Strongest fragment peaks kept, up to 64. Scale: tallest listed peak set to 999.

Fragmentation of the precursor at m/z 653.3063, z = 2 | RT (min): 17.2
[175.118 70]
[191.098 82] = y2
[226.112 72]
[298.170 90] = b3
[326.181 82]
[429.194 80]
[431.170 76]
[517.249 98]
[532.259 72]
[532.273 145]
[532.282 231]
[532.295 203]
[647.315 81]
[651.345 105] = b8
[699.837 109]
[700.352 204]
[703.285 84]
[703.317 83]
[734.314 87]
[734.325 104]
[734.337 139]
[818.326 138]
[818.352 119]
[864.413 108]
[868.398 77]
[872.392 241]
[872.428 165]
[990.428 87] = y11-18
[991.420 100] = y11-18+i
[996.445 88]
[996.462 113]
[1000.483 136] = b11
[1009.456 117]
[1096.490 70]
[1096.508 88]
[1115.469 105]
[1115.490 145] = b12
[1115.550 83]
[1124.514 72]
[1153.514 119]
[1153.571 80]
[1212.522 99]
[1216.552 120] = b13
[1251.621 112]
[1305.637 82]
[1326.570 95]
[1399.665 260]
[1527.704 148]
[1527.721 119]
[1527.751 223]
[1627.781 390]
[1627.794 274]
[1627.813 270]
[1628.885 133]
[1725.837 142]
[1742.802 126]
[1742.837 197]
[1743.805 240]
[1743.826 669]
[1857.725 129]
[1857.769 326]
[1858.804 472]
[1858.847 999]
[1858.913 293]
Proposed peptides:
- SPIPGAGAYADDTA (0.90)
Modifications: none | Elemental formula: C56H84N14O22 | Share of listed intensity explained: 8% | Bonds covered: 5 of 13 | Protein: N(4)-(beta-N-acetylglucosaminyl)-L-asparaginase (AGA, P20933) | Location: 238-251 | Taxon: Homo sapiens | Precursor neutral mass: 1304.598 Da | Order not fixed by the main ion series: S1-I3, P4-A8, Y9-D11
Probable co-eluting peptide: VDDTQFVRFDSDAASQR, charge 3, m/z 652.98; its peaks: y1 = 175.118, b4 = 431.170, y5 = 532.282, y6 = 647.315, y7 = 734.337, y9 = 996.445, y14 = 1627.781, y15 = 1742.802

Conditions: The sample was prepared from Homo sapiens. The sample: run type: fraction series; strain: IHW09031; material: HLA-homozygous B lymphoblastoid cells; medium: RPMI with 15% fetal bovine serum and sodium pyruvate; extract: HLA-DQ-bound peptides (SPVL3 antibody affinity eluate); fraction: RP-HPLC fraction 19. The analysis was done without digesting the sample with a protease. Analysis was carried out on TripleTOF 5600.